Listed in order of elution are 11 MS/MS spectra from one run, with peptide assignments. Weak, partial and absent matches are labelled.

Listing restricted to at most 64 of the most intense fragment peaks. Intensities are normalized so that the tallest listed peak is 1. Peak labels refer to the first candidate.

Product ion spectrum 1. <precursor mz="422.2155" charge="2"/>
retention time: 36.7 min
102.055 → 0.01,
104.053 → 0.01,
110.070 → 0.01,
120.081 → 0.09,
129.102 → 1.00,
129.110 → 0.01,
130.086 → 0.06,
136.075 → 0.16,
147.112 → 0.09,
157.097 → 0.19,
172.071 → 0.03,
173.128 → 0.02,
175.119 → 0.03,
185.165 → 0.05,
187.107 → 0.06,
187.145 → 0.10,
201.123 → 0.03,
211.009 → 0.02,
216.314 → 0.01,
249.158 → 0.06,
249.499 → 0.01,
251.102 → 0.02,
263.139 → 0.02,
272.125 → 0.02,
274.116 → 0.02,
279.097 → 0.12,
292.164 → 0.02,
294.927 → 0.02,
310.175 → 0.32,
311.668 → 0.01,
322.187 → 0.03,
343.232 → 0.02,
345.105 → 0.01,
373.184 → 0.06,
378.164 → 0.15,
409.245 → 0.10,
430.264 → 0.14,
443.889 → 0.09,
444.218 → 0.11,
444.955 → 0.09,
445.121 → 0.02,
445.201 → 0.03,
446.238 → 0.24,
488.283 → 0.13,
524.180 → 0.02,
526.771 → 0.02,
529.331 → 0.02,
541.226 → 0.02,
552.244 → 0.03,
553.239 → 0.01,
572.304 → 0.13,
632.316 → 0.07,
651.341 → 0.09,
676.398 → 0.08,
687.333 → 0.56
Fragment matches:
147.112 y1 +K
310.175 y2 +Y
409.245 y3 +V
572.304 y4 +Y
687.333 y5 +D
157.097 b2 +GV
272.125 b3 +D
130.086 y1-NH3
292.164 y2-H2O
129.102 a2
251.102 internal-DY-CO
263.139 internal-YV
279.097 internal-DY
378.164 internal-VDY
541.226 internal-DYVY
136.075 immonium Y
Likeliest peptide: GVDYVYK (98%)
PTMs: none
Monoisotopic mass: 842.4174 Da
Share of listed intensity explained: 61%
Measured neutral mass: 842.416 Da
Termini: one end was not made by the enzyme

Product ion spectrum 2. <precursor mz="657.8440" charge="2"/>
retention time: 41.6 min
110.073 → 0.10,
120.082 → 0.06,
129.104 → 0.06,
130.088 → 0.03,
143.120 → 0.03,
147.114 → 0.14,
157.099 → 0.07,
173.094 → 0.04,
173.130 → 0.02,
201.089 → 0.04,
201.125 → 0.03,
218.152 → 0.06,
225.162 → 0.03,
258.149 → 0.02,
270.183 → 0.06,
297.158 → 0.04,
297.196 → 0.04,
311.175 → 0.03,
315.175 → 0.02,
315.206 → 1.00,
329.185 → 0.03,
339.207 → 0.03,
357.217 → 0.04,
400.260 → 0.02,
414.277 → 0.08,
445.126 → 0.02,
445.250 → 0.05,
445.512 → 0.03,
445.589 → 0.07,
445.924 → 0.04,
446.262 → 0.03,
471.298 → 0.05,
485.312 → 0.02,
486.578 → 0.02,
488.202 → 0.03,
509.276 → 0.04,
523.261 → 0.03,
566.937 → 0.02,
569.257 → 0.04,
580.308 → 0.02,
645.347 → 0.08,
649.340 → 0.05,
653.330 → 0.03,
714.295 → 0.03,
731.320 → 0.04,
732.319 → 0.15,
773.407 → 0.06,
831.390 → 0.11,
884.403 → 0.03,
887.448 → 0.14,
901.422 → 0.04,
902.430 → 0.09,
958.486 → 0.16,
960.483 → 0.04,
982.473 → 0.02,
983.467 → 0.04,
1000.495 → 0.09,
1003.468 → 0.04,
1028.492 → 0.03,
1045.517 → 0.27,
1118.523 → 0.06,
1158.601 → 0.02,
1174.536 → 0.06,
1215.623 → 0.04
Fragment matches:
147.114 y1 +K
218.152 y2 +A
315.206 y3 +P
414.277 y4 +V
485.312 y5 +A
645.347 y6 +C[Carbamidomethyl]
773.407 y7 +Q
887.448 y8 +N
958.486 y9 +A
1045.517 y10 +S
523.261 y10++
1158.601 y11 +L
1215.623 y12 +G
157.099 b2 +VG
270.183 b3 +L
357.217 b4 +S
901.422 b9
1000.495 b10 +V
130.088 y1-NH3
201.125 y2-NH3
297.196 y3-H2O
1028.492 y10-NH3
339.207 b4-H2O
653.330 b7-NH3
884.403 b9-NH3
983.467 b10-NH3
129.104 a2
649.340 prec-NH3++
258.149 internal-GLS
329.185 internal-GLSA
Likeliest peptide: VGLSANQC[Carbamidomethyl]AVPAK (99%)
PTMs: carbamidomethylation on C8
Monoisotopic mass: 1313.6762 Da
Share of listed intensity explained: 65%
Measured neutral mass: 1313.673 Da
Termini: one end was not made by the enzyme

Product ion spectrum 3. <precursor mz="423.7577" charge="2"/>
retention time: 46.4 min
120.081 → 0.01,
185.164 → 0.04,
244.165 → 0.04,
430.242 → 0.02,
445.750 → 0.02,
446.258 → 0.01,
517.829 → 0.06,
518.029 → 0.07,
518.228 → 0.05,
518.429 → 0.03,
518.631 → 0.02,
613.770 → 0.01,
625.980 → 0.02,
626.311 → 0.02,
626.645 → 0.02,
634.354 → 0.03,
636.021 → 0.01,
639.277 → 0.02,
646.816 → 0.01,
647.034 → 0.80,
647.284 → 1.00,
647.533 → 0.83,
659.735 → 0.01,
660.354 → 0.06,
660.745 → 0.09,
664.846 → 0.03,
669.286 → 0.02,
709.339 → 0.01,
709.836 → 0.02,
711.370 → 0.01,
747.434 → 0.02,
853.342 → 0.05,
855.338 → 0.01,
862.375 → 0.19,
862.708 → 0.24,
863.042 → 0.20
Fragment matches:
244.165 y2 +PK
634.354 y5 +NYL
747.434 y6 +L
185.164 a2
Likeliest peptide: VLNYLPK (55%); none of these (45%)
Measured neutral mass: 845.501 Da

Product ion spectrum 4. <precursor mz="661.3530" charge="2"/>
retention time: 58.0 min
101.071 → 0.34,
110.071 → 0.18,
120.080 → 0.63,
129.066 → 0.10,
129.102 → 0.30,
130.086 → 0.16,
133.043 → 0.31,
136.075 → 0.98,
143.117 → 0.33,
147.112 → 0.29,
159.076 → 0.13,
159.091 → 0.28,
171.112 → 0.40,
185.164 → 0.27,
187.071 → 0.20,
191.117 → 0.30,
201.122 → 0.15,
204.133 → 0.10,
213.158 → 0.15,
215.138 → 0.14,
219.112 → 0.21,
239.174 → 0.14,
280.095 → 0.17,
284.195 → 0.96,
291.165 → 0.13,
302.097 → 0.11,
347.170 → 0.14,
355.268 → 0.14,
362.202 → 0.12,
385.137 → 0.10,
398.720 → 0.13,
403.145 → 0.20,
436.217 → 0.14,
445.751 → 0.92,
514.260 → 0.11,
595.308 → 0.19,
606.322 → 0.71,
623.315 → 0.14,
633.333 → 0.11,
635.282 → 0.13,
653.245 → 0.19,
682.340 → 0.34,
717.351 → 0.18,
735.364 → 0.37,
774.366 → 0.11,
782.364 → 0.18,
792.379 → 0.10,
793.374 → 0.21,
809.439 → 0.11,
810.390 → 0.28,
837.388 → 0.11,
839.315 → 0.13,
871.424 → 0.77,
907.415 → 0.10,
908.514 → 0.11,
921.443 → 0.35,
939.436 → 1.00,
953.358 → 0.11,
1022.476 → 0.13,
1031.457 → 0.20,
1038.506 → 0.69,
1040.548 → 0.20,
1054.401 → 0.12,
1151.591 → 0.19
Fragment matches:
147.112 y1 +K
595.308 y5
682.340 y6 +S
810.390 y7 +Q
939.436 y8 +E
1038.506 y9 +V
1151.591 y10 +L
171.112 b2 +GL
284.195 b3 +L
129.102 y1-H2O
130.086 y1-NH3
792.379 y7-H2O
793.374 y7-NH3
143.117 a2
101.071 immonium Q
136.075 immonium Y
Likeliest peptide: GLLVEQSGDYIK (99%)
PTMs: none
Monoisotopic mass: 1320.6925 Da
Share of listed intensity explained: 40%
Measured neutral mass: 1320.691 Da
Termini: one end was not made by the enzyme

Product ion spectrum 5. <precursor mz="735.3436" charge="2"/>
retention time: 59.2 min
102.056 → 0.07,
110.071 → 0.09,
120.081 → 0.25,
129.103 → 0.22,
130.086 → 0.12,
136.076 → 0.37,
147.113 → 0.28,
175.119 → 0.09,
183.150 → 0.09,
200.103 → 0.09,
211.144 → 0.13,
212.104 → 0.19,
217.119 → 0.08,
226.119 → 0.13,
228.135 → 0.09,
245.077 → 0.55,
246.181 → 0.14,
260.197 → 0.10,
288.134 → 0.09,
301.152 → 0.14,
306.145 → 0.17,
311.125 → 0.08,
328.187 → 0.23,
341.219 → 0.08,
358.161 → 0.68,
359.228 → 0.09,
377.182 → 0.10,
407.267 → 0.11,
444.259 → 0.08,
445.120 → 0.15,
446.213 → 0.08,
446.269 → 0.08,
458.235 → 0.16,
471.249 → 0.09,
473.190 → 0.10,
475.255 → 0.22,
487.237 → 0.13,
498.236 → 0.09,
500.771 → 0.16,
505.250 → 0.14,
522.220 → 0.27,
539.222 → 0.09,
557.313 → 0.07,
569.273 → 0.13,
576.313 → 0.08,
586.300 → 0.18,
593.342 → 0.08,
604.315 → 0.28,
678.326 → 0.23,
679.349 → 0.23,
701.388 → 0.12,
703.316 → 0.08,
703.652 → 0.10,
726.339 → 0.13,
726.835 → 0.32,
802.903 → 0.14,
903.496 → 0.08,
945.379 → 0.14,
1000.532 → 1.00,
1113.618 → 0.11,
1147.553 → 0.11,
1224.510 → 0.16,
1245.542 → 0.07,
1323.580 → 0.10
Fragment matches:
147.113 y1 +K
246.181 y2 +V
678.326 y12++
212.104 b2 +NP
1224.510 b11
1323.580 b12 +V
129.103 y1-H2O
130.086 y1-NH3
726.339 prec-H2O++
726.835 prec-NH3++
102.056 immonium E
120.081 immonium F
Likeliest peptide: NPEENEAIASFVK with a sodium ion in place of a proton (+21.982 Da); the site is not settled (35%); none of these (65%)
Measured neutral mass: 1468.673 Da

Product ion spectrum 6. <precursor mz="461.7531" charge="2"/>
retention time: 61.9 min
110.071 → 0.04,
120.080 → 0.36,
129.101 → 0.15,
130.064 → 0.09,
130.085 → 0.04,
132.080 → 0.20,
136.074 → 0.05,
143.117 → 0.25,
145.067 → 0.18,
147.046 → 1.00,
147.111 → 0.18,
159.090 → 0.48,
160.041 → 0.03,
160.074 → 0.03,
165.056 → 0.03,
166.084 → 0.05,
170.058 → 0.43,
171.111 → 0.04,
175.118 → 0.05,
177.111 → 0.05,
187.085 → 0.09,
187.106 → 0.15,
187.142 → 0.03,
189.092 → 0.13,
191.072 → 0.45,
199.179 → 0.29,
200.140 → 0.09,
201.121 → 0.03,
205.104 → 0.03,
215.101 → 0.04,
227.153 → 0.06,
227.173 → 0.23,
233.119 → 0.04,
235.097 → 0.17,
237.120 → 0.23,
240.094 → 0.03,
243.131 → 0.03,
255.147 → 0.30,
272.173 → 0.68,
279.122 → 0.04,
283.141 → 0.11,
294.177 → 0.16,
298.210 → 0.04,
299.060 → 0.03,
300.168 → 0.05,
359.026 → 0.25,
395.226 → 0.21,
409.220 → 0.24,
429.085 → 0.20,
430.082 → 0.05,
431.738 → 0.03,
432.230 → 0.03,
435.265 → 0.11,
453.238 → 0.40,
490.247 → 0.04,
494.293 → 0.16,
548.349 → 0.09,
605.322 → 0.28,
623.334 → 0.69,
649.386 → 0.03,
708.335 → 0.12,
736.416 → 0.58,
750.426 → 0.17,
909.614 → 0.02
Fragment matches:
147.111 y1 +K
294.177 y2 +F
395.226 y3 +T
494.293 y4 +V
623.334 y5 +E
736.416 y6 +I
300.168 b2 +WI
129.101 y1-H2O
130.085 y1-NH3
605.322 y5-H2O
272.173 a2
453.238 prec-NH3++
120.080 immonium F
159.090 immonium W
Likeliest peptide: WIEVTFK (99%)
PTMs: none
Monoisotopic mass: 921.4960 Da
Share of listed intensity explained: 40%
Measured neutral mass: 921.492 Da
Termini: one end was not made by the enzyme

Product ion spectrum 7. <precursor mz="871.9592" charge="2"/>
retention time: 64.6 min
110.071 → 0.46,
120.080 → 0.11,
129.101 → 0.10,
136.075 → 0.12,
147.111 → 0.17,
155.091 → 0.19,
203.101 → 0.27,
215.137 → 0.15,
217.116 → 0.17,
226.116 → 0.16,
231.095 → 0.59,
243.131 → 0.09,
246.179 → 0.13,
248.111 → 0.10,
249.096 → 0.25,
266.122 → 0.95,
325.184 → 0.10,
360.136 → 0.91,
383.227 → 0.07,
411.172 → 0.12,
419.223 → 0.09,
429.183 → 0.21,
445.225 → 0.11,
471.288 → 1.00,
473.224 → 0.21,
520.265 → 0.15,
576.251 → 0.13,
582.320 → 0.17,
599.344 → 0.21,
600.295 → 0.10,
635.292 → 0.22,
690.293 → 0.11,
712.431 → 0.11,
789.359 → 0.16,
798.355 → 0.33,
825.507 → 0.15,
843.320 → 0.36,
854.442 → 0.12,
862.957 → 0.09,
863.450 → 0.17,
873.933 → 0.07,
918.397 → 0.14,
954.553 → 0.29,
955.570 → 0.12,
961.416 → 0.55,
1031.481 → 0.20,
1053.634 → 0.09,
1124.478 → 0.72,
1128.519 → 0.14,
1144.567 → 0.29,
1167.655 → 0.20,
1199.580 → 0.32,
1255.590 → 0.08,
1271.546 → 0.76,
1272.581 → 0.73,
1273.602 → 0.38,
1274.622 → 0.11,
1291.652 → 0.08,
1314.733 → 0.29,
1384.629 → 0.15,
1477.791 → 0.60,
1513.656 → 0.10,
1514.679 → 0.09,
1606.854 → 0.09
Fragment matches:
147.111 y1 +K
246.179 y2 +V
471.288 y5 +PGA
599.344 y6 +Q
712.431 y7 +I
825.507 y8 +L
954.553 y9 +E
1167.655 y11 +NV
1314.733 y12 +F
1477.791 y13 +Y
266.122 b2 +HQ
429.183 b3 +Y
576.251 b4 +F
690.293 b5 +N
789.359 b6 +V
918.397 b7 +E
1031.481 b8 +L
1144.567 b9 +I
129.101 y1-H2O
582.320 y6-NH3
248.111 b2-H2O
249.096 b2-NH3
411.172 b3-H2O
1255.590 b10-NH3
862.957 prec-H2O++
863.450 prec-NH3++
215.137 internal-EL-CO
226.116 internal-QP
243.131 internal-EL
325.184 internal-PGAV
110.071 immonium H
120.080 immonium F
136.075 immonium Y
Likeliest peptide: HQYFNVELIQPGAVK (99%)
PTMs: none
Monoisotopic mass: 1741.9152 Da
Share of listed intensity explained: 48%
Measured neutral mass: 1741.904 Da
Termini: one end was not made by the enzyme

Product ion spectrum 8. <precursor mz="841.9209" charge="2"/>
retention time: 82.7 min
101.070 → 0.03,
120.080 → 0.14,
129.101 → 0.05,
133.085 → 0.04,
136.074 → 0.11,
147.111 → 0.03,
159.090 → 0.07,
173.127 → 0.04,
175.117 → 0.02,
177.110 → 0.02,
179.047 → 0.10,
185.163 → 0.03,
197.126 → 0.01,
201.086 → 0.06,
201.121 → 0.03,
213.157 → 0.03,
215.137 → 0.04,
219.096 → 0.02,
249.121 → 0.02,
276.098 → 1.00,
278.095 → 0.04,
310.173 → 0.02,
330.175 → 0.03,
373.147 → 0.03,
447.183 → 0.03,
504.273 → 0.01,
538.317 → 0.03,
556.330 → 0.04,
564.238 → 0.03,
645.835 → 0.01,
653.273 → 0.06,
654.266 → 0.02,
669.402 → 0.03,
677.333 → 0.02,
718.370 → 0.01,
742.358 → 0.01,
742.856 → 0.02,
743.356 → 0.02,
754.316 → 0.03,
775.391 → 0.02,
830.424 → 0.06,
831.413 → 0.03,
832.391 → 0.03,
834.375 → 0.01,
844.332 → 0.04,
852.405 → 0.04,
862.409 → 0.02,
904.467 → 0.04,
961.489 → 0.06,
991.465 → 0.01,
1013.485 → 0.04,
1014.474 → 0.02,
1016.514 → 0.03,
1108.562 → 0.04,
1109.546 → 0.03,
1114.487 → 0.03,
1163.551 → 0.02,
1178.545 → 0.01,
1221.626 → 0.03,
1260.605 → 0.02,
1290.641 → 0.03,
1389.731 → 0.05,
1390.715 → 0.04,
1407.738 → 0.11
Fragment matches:
179.047 y1 +C[Carbamidomethyl]
276.098 y2 +P
504.273 b5
961.489 b9
1108.562 b10 +F
1407.738 b13 +LSV
645.835 b12-H2O++
1389.731 b13-H2O
1390.715 b13-NH3
173.127 internal-LS-CO
197.126 internal-VP
201.121 internal-LS
120.080 immonium F
136.074 immonium Y
Likeliest peptide: GLYGIKDDVFLSVPC[Carbamidomethyl] (75%); none of these (25%)
Measured neutral mass: 1681.827 Da

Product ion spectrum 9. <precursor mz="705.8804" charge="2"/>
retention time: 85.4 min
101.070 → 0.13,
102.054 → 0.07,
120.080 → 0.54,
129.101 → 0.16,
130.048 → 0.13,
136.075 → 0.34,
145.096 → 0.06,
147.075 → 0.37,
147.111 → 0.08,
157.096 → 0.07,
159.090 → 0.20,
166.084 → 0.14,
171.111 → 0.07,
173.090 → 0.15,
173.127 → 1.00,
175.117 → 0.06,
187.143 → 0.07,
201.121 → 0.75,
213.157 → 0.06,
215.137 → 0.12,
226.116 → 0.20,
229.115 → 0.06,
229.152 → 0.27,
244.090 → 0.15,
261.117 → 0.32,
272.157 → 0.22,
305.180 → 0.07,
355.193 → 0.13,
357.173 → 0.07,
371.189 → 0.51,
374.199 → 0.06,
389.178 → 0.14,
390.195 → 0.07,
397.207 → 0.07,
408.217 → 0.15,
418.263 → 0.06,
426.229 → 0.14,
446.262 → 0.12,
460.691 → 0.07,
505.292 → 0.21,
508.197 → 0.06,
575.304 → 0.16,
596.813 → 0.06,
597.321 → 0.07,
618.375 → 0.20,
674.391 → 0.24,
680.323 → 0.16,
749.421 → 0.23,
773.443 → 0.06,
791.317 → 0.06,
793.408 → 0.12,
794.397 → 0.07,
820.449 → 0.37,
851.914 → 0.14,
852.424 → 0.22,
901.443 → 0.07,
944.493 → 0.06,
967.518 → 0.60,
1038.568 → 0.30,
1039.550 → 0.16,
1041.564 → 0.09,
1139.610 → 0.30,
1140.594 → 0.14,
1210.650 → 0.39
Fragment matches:
147.111 y1 +K
305.180 y3 +GT
418.263 y4 +L
505.292 y5 +S
618.375 y6 +L
749.421 y7 +M
820.449 y8 +A
967.518 y9 +F
1038.568 y10 +A
1139.610 y11 +T
1210.650 y12 +A
201.121 b2 +SI
272.157 b3 +A
129.101 y1-H2O
596.813 y12-H2O++
355.193 b4-H2O
426.229 b5-H2O
173.127 a2
145.096 internal-AT-CO
171.111 internal-LG
173.090 internal-AT
120.080 immonium F
Likeliest peptide: SIATAFAMLSLGTK (99%)
PTMs: none
Monoisotopic mass: 1409.7588 Da
Share of listed intensity explained: 51%
Measured neutral mass: 1409.746 Da
Termini: one end was not made by the enzyme

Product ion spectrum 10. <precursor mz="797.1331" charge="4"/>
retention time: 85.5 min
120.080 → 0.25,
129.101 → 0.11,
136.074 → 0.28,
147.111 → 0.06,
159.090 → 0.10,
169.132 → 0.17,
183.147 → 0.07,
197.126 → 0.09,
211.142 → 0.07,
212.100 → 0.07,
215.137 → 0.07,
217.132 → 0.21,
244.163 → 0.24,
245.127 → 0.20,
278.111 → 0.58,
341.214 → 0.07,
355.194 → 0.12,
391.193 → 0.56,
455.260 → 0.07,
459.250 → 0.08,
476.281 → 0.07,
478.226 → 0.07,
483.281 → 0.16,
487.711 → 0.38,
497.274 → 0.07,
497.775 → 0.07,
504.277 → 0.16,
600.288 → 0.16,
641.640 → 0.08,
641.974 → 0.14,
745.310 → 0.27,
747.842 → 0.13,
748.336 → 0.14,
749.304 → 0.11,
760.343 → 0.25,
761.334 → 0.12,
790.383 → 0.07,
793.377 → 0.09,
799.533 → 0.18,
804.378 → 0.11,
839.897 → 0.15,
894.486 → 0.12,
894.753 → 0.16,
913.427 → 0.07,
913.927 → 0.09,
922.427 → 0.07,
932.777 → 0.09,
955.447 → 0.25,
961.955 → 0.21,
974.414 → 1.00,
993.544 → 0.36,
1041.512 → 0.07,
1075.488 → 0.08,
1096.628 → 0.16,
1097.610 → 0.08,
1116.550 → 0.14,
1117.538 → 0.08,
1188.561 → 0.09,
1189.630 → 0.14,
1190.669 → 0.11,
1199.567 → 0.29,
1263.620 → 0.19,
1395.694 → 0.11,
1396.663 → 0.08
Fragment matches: no assignments
Likeliest peptide: unassigned
Measured neutral mass: 3184.503 Da

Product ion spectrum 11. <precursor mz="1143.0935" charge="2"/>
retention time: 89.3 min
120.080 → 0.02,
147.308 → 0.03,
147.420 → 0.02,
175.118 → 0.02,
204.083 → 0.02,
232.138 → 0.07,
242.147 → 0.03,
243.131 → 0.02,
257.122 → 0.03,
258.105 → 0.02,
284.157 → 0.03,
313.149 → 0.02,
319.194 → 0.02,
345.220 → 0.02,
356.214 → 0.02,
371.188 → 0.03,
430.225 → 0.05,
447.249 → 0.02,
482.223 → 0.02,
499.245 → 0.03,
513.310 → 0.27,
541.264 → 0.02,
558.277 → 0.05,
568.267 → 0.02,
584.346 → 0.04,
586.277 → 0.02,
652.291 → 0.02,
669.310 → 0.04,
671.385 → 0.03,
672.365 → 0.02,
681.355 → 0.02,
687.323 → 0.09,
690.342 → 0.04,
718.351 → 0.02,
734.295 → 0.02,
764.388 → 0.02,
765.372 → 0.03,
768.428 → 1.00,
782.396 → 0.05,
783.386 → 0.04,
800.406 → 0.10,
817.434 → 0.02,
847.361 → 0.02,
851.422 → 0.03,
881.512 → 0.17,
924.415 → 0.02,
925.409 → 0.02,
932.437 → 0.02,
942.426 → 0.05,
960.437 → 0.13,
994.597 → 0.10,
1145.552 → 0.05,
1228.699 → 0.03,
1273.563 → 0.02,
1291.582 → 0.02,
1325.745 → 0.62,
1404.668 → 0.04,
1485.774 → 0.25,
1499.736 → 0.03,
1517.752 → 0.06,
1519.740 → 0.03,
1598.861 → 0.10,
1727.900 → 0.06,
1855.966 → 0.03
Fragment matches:
175.118 y1 +R
232.138 y2 +G
345.220 y3 +L
513.310 y5 +PA
584.346 y6 +A
768.428 y8 +PS
881.512 y9 +L
994.597 y10 +L
1228.699 y12 +SF
1325.745 y13 +P
1485.774 y14 +C[Carbamidomethyl]
1598.861 y15 +L
1727.900 y16 +E
1855.966 y17 +Q
430.225 b4
687.323 b6 +QE
800.406 b7 +L
960.437 b8 +C[Carbamidomethyl]
1291.582 b11 +PSF
1404.668 b12 +L
1517.752 b13 +L
284.157 b3-H2O
669.310 b6-H2O
782.396 b7-H2O
783.386 b7-NH3
942.426 b8-H2O
1499.736 b13-H2O
932.437 a8
242.147 internal-LQ
243.131 internal-EL
257.122 internal-QQ
258.105 internal-QE
371.188 internal-QEL
499.245 internal-LQQE
120.080 immonium F
Likeliest peptide: TSLQQELC[Carbamidomethyl]PSFLLPSAPALGR (99%)
PTMs: carbamidomethylation on C8
Monoisotopic mass: 2284.1886 Da
Share of listed intensity explained: 85%
Measured neutral mass: 2284.172 Da
Termini: one end was not made by the enzyme

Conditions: Organism: Homo sapiens. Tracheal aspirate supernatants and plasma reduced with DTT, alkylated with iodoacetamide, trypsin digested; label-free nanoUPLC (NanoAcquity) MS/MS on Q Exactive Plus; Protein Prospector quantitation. The protease used was trypsin. The spectra were recorded with HCD fragmentation.